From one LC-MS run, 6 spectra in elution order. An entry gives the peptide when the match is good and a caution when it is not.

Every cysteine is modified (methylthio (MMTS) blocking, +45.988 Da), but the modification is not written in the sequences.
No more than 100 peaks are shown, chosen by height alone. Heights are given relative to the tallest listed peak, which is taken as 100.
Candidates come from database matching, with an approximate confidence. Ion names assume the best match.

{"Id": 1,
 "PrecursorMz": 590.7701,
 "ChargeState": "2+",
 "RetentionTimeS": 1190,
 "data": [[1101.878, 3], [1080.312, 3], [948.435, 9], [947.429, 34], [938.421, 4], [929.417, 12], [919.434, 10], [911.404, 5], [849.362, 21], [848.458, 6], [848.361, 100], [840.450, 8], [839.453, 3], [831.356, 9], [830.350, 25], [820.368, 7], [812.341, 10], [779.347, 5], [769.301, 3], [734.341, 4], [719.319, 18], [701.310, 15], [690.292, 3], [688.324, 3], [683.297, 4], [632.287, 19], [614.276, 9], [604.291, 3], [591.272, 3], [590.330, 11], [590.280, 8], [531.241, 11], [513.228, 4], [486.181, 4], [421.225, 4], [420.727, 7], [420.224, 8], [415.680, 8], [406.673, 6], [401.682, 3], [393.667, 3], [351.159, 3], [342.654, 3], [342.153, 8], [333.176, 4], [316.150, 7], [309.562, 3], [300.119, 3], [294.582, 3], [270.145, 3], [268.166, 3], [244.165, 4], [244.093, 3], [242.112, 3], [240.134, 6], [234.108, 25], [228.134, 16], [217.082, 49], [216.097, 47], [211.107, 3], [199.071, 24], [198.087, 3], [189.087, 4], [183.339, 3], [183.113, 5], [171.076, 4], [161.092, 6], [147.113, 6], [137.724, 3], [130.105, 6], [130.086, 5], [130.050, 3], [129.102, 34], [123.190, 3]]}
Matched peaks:
y2: 234.108
y3: 333.176
b5: 531.241
b6: 632.287
b7: 719.319
b8: 848.361
b9: 947.429
y2-H2O: 216.097
y2-NH3: 217.082
y3-NH3: 316.150
b2-H2O: 240.134
b5-H2O: 513.228
b6-H2O: 614.276
b7-H2O: 701.310
b7-H2O(2+): 351.159
b8-H2O: 830.350
b8-H2O(2+): 415.680
b9-H2O: 929.417
a6: 604.291
a8: 820.368
a9: 919.434
internal-TS-CO: 161.092
internal-TS-H2O: 171.076
internal-TS: 189.087
internal-VQ: 228.134
b8-H2O 13C: 831.356
b8 13C: 849.362
b9 13C: 948.435
Matches:
1. KEDSATSEVQS [fairly confident]
Formula: C46H77N13O23 | Precursor error: +0.1 ppm

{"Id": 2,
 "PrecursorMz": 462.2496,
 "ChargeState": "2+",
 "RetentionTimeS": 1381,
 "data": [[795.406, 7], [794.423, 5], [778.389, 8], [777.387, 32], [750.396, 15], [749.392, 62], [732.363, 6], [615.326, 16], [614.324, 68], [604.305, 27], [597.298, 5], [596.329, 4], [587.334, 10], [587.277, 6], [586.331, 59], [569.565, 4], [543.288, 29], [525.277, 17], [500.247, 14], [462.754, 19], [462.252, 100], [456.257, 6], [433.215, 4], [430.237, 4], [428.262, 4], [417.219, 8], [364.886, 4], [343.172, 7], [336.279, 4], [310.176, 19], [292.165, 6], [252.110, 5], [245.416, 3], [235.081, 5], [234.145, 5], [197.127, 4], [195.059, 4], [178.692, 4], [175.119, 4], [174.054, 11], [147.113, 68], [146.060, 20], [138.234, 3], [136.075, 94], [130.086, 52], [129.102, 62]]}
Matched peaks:
y1: 147.113
y2: 310.176
b3: 343.172
b4: 456.257
b5: 543.288
b6: 614.324
b7: 777.387
y1-H2O: 129.102
y1-NH3: 130.086
y2-H2O: 292.165
b5-H2O: 525.277
b6-NH3: 597.298
a4: 428.262
a6: 586.331
a7: 749.392
precursor(2+): 462.252
Y immonium: 136.075
precursor(2+) 13C: 462.754
a6 13C: 587.334
b6 13C: 615.326
a7 13C: 750.396
b7 13C: 778.389
Matches:
1. RGELSAYK [fairly confident]
Formula: C40H66N12O13 | Precursor error: -2.8 ppm

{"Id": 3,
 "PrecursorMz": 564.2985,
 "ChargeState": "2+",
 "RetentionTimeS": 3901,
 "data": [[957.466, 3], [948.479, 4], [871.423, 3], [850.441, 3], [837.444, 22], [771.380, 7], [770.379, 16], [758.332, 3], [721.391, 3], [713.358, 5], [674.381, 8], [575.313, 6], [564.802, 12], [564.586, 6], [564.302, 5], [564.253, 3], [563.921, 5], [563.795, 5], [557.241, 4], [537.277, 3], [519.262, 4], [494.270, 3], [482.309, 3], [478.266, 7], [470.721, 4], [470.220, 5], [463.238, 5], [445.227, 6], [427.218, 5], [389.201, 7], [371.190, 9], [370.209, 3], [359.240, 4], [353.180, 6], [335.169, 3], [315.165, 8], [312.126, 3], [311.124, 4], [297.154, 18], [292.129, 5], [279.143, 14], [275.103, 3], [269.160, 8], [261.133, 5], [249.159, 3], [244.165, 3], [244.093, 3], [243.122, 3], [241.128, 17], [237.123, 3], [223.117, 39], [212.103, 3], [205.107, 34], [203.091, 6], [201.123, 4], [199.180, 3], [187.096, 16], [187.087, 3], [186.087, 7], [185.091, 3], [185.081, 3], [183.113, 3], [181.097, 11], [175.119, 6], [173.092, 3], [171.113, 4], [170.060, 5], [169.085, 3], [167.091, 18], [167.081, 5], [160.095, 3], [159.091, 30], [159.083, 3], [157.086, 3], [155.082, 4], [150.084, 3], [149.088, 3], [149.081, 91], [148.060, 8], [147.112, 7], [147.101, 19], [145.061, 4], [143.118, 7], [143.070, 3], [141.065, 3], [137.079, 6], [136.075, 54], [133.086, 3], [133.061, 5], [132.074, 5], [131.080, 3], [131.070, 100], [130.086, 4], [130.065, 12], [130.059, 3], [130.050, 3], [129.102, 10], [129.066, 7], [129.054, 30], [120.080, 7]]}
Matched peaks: none made
Matches: no reliable match

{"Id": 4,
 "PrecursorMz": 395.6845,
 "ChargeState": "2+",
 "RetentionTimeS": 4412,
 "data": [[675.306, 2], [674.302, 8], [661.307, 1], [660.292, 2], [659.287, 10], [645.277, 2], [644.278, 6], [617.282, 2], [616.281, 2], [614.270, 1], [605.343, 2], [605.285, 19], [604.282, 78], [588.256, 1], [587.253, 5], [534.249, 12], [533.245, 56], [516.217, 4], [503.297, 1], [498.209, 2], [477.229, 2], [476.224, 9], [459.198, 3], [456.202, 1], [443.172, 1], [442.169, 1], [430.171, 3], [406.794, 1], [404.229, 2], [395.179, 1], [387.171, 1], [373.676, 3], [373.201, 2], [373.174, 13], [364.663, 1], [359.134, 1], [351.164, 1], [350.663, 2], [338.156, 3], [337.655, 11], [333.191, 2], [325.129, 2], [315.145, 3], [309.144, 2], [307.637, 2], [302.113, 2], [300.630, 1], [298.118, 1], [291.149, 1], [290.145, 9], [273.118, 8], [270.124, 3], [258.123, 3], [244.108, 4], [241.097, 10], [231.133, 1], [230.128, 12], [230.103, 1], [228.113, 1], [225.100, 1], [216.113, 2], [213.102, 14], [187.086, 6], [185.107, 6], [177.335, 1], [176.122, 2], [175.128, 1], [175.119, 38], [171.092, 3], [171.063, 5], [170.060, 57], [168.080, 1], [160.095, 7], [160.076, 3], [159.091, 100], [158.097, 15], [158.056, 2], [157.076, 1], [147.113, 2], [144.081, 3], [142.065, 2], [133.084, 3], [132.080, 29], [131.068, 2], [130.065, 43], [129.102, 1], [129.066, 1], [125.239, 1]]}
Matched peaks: none made
Matches: unidentified

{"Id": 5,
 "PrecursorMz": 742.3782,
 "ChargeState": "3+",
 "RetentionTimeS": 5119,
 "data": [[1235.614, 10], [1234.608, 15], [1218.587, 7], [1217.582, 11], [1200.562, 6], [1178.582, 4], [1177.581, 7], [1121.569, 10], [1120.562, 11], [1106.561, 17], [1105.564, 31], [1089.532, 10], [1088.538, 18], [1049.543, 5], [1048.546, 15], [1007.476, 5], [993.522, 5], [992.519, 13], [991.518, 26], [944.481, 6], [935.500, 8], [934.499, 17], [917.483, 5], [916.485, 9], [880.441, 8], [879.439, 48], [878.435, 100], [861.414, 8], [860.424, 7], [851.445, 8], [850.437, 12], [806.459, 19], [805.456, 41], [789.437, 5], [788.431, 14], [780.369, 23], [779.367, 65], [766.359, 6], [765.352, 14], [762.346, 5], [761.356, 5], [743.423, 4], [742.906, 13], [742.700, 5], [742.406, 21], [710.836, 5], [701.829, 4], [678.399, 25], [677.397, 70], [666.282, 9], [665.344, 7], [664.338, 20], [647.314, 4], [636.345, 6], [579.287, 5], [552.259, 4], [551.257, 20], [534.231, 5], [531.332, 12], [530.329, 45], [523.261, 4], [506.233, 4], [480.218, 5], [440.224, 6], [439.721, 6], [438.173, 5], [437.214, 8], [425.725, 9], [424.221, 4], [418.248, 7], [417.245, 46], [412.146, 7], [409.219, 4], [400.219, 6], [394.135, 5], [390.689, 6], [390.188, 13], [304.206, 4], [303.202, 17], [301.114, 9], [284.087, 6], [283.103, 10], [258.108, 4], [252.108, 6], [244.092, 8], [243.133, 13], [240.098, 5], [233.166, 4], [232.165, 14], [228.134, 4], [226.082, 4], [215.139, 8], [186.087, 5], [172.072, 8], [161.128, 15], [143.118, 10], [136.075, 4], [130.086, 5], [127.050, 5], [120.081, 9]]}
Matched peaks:
y10: 1177.581
y18(2+): 991.518
b2: 244.092
b4: 480.218
b6: 666.282
b7: 765.352
b8: 878.435
b8(2+): 439.721
b10: 1048.546
y1-NH3: 130.086
b2-H2O: 226.082
b8-H2O: 860.424
b8-NH3: 861.414
a8: 850.437
b8(2+) 13C: 440.224
b7 13C: 766.359
a8 13C: 851.445
b8 13C: 879.439
b8 13C2: 880.441
b10 13C: 1049.543
y10 13C: 1178.582
Matches:
1. QDHVDAVLGLM[+15.9949]DRLGHPAHK [doubtful]
2. QDHVDAVLLGM[+15.9949]DRLGHPAHK [doubtful]
These differ by one swap of neighbours.

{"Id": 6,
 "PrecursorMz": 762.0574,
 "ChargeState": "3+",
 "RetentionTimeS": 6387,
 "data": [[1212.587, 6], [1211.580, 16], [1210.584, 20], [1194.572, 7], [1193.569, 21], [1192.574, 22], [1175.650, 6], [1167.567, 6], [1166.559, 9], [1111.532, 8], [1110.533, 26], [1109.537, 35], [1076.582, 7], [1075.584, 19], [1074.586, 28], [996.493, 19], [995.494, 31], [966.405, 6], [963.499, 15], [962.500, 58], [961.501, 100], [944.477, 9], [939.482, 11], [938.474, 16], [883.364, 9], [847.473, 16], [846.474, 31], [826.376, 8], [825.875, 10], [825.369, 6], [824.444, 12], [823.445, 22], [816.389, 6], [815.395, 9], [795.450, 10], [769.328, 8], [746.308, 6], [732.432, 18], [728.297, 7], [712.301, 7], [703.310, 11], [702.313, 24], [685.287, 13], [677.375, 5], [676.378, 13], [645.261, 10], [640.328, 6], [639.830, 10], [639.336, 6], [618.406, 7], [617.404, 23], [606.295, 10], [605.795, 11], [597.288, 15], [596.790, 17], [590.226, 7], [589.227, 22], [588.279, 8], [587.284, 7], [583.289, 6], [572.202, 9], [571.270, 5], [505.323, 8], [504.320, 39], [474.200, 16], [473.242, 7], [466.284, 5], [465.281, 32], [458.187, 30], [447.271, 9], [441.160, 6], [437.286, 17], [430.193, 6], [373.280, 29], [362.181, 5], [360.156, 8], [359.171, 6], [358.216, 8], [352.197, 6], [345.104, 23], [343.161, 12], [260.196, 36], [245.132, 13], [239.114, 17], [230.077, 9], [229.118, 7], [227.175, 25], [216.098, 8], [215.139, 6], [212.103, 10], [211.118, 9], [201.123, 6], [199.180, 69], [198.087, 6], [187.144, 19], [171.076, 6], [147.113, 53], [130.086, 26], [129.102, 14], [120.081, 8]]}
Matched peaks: none made
Matches: unidentified

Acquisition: The sample is from Marchantia polymorpha. The proteins had been digested by trypsin. Note that the data were acquired on Orbitrap Exploris 480 with HCD fragmentation.